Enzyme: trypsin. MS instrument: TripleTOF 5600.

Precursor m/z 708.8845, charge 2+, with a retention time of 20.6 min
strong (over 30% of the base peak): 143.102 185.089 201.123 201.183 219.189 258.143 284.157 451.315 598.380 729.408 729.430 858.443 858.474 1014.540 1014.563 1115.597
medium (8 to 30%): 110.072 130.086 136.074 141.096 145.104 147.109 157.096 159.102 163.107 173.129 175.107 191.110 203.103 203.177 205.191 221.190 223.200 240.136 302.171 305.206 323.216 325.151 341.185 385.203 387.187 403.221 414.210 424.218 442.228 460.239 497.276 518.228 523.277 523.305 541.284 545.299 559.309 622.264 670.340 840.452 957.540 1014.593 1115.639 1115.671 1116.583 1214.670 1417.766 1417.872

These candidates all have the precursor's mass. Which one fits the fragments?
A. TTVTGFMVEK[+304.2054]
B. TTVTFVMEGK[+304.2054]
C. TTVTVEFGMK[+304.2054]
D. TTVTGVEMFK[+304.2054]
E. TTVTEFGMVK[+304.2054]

Pick D, TTVTGVEMFK[+304.2054].

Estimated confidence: 99%
Fragment assignments: 451.315 is y1; 598.380 is y2; 729.430 is y3; 858.474 is y4; 957.540 is y5; 1014.563 is y6; 1115.597 is y7; 1214.670 is y8; 203.103 is b2; 302.171 is b3; 403.221 is b4; 460.239 is b5; 559.309 is b6; 840.452 is y4-H2O; 185.089 is b2-H2O; 284.157 is b3-H2O; 385.203 is b4-H2O; 442.228 is b5-H2O; 670.340 is b7-H2O; 175.107 is a2; 157.096 is int(GV); 173.129 is int(TV-CO); 201.123 is int(TV); 240.136 is int(VTG-H2O); 258.143 is int(VTG); 387.187 is int(TGVE)